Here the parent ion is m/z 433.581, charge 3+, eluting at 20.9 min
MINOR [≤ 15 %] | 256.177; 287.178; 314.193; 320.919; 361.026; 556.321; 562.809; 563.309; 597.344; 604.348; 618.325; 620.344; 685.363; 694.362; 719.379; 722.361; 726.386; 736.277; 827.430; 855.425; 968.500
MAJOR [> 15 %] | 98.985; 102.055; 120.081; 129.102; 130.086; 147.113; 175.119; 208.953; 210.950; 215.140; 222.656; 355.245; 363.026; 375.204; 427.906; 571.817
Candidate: RVVNQEELRR (high)
PTMs: none; Theoretical neutral mass: 1297.7215 Da; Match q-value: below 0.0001; Neutral mass: 1297.721 Da
Annotation: 102.055 (immonium E) | 120.081 (b2-NH3++) | 175.119 (y1) | 222.656 (y3++) | 256.177 (b2) | 287.178 (y4++) | 314.193 (y2-NH3) | 355.245 (b3) | 427.906 (precursor-NH3+++) | 556.321 (y4-NH3) | 562.809 (b9++) | 563.309 (y9-NH3++) | 571.817 (y9++) | 597.344 (b5) | 685.363 (y5-NH3) | 726.386 (b6) | 827.430 (a7) | 855.425 (b7) | 968.500 (b8)

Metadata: The sample originates from Mus musculus. Recorded for this sample: material: nuclear extract; extract: GFP-trap immunoprecipitate. The proteins had been digested by trypsin. Instrument used: Q Exactive HF-X. Fragmentation used: HCD.